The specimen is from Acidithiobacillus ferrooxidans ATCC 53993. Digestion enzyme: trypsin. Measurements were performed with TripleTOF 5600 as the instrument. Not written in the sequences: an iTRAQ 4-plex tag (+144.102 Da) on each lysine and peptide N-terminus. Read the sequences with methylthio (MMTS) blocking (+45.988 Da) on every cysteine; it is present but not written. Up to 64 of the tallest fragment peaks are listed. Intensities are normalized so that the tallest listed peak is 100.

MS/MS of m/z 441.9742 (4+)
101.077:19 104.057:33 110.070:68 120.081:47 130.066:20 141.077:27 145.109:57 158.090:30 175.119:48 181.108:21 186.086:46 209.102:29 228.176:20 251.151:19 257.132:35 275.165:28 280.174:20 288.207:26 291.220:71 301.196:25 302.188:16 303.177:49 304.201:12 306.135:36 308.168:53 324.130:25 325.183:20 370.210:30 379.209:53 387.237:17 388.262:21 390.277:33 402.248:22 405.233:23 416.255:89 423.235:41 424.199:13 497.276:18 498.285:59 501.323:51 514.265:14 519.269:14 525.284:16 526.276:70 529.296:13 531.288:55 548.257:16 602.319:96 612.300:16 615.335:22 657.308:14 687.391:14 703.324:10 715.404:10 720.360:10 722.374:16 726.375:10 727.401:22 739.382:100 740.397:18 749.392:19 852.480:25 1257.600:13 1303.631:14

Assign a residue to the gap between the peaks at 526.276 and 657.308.
The two peaks differ by 131.032; this matches methionine (M), residue mass 131.040.

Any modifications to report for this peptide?
The answer is no.

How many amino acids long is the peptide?
14 residues in total.

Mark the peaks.
110.070	Imm-H
120.081	Imm-F
145.109	intact tag
158.090	y1-NH3
175.119	y1
181.108	int HA-CO
186.086	int AN
209.102	int HA
251.151	int IH
280.174	a1
288.207	y2
308.168	b1
324.130	int HAD
370.210	int ANAI
379.209	b2
416.255	y3
498.285	a3
514.265	y4-NH3
519.269	y9²⁺
526.276	b3
531.288	y4
602.319	y5
657.308	b4
720.360	y13-H2O²⁺
739.382	y6
852.480	y7

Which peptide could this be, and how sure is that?
1. YAFMANAIHADQLR (99%)

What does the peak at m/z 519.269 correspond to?
The annotation at m/z 519.269 is y9²⁺, which stands for the last 9 residues (NAIHADQLR), charge 2+.

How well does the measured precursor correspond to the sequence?
The deviation from the calculated m/z of 441.9798 is -12.6 ppm.